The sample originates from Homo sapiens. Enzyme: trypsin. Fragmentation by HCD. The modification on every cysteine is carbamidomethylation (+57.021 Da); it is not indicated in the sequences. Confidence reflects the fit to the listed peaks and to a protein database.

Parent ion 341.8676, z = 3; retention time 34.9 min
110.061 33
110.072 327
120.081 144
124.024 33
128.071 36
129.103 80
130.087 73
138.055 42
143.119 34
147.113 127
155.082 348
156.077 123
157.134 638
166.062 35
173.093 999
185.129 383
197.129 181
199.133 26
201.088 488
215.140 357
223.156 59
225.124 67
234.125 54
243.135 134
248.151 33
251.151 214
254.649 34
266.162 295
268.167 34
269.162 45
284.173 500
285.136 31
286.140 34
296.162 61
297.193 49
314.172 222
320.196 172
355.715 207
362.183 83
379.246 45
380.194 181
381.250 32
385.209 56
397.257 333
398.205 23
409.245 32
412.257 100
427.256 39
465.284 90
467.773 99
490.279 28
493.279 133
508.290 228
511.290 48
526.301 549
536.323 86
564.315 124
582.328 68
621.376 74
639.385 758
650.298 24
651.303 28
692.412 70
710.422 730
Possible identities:
1. AELALELHK - 0.99
PTMs: none
Molecular formula: C46H78N12O14
Theoretical neutral mass: 1022.5760 Da
Error: +4.8 ppm
Matched intensity: 83%
Source protein: Pericentrin (PCNT, O95613)
Location: 1324-1332
Protein's organism: Homo sapiens
Neutral mass: 1022.581 Da
Residues whose order the peaks leave open: A1-E2
Peak labels:
ion	m/z
imm. H	110.072
y1-H2O	129.103
y1-NH3	130.087
y1	147.113
internal LA-CO	157.134
a2	173.093
internal LA	185.129
y3++	199.133
b2	201.088
internal EL-CO	215.140
internal LH-CO	223.156
internal EL-H2O	225.124
internal EL	243.135
internal LH	251.151
y4-H2O++	254.649
y2-H2O	266.162
y2	284.173
b3-H2O	296.162
b3	314.172
y5++	320.196
y6++	355.715
internal ELH-H2O	362.183
y3-H2O	379.246
internal ELH	380.194
b4	385.209
y3	397.257
y7++	412.257
internal ELAL	427.256
y8-H2O++	467.773
internal LELH	493.279
y4-H2O	508.290
y4	526.301
y5-H2O	621.376
y5	639.385
y6-H2O	692.412
y6	710.422